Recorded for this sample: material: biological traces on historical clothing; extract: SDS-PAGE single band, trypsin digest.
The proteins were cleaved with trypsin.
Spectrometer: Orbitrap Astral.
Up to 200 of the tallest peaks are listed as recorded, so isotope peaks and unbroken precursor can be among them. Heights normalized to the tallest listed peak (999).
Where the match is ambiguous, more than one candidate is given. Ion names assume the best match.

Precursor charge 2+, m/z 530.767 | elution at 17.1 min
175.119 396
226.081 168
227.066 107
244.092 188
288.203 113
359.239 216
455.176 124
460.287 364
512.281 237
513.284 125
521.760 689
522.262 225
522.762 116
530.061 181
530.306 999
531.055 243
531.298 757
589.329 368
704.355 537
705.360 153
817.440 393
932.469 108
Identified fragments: 175.119 y1 +R, 288.203 y2 +L, 359.239 y3 +A, 460.287 y4 +T, 589.329 y5 +E, 704.355 y6 +D, 817.440 y7 +L, 932.469 y8 +D, 244.092 b2 +QD, 226.081 b2-H2O, 227.066 b2-NH3, 455.176 b4-NH3, 521.760 precursor-H2O++, 522.262 precursor-H2O++ isotope, 522.762 precursor-H2O++ 2nd isotope, 705.360 y6 isotope
Peptide: QDLDETALR
Probability: 99%
Modifications: none
Formula: C43H73N13O18
Explained intensity: 63%
Observed mass: 1059.519 Da
Order taken from the database: none